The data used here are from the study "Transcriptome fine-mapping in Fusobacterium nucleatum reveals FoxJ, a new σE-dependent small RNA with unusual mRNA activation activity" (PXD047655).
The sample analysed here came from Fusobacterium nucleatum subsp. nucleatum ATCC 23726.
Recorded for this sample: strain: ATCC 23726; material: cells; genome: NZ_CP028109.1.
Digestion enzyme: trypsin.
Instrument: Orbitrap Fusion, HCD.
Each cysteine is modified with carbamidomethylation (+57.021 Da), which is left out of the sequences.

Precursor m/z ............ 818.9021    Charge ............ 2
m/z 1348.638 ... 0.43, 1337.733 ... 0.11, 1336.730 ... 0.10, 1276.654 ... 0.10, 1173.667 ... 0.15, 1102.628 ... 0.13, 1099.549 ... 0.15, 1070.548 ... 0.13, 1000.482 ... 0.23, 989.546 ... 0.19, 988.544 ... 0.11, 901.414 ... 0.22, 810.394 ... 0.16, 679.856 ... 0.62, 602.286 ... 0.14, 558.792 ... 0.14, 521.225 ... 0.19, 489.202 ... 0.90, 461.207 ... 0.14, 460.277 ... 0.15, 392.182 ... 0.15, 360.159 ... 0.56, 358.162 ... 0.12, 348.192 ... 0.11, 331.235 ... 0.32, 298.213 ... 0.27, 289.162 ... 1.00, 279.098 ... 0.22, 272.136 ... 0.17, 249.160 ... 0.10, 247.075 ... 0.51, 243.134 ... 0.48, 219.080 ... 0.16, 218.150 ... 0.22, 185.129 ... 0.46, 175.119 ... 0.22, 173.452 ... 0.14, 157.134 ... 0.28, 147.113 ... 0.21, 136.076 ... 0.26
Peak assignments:
- 175.119: y1
- 289.162: y2
- 558.792: y9^2+
- 679.856: y11^2+
- 279.098: b2
- 392.182: b3
- 521.225: b4
- 1348.638: b11
- 272.136: y2-17
- 901.414: y7-17
- 1000.482: y8-17
- 1099.549: y9-17
- 602.286: b5-18
- 810.394: precursor-17^2+
- 243.134: int. LE
- 358.162: int. DLE
- 136.076: imm(Y)
Potential peptides: {"YDLEVVTQERDNR": 0.90}
Modifications: none | Chemical formula: C68H109N21O26 | Error: +2.7 ppm | Bond coverage: 5 of 12 | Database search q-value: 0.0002 | Residues whose order the peaks leave open: Y1-D2, V5-D11